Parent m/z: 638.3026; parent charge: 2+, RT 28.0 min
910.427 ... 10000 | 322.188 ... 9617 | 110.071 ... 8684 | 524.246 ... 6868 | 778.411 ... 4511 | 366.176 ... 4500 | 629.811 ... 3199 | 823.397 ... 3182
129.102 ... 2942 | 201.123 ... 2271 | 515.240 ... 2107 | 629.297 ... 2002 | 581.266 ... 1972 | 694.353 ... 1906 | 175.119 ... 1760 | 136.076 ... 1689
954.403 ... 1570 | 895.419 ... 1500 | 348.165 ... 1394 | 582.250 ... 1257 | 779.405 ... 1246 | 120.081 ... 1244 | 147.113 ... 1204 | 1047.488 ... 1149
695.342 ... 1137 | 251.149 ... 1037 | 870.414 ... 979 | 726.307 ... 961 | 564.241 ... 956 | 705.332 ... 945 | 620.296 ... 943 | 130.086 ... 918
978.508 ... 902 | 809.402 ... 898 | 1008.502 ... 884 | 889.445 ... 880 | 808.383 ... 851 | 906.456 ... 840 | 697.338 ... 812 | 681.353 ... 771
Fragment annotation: 175.119 = y1 | 322.188 = y2 | 581.266 = y5 | 694.353 = y6 | 823.397 = y7 | 910.427 = y8 | 1047.488 = y9 | 524.246 = y9(2+) | 366.176 = b3 | 582.250 = b5 | 695.342 = b6 | 515.240 = y9-18(2+) | 564.241 = b5-18 | 201.123 = a2 | 629.297 = precursor-18(2+) | 251.149 = LH internal | 110.071 = H immonium | 120.081 = F immonium
Ranking:
  DLHSELSGDFR: 0.99
Modifications: none
Calculated mass: 1274.5891 Da
Bond coverage: 7 of 10
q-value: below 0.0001
Neutral mass: 1274.591 Da
Order not shown by the fragments: D1-L2, S7-D9

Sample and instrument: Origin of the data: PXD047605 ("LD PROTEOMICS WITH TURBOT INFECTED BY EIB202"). Sample origin: Scophthalmus maximus. Experimental condition: material: liver lipid droplets; time: 48 hours post-injection; treatment: PBS injection (control). Digestion protease: trypsin. Fragmentation by HCD; spectra measured on Q Exactive HF.